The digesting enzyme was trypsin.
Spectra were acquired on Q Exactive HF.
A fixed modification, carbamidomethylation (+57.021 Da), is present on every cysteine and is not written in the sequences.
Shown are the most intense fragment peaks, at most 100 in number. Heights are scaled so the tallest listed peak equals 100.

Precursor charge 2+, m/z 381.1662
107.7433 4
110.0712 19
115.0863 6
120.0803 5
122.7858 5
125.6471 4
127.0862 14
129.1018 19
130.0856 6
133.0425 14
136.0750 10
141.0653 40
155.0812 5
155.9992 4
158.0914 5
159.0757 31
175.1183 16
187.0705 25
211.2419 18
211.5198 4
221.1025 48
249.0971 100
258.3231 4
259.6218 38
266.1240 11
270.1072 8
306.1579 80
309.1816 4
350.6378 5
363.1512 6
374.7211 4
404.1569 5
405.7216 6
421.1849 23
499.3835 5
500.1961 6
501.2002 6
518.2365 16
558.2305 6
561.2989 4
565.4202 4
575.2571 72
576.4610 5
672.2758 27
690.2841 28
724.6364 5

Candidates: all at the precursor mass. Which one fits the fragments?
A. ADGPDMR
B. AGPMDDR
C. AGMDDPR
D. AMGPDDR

Option A. The number of matched b and y ions is 8 for A, 2 for B, 2 for C and 2 for D.

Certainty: high, 99%
Fragment ions: {"306.1579": "y(2)", "575.2571": "y(5)", "259.6218": "y(4)²⁺", "159.0757": "a(2)", "690.2841": "y(6)", "672.2758": "y(6)-H2O", "187.0705": "b(2)", "421.1849": "y(3)", "175.1183": "y(1)", "518.2365": "y(4)", "127.0862": "internal-GP-CO", "270.1072": "internal-DGP", "558.2305": "y(5)-NH3", "158.0914": "y(1)-NH3", "155.0812": "internal-GP", "404.1569": "y(3)-NH3"}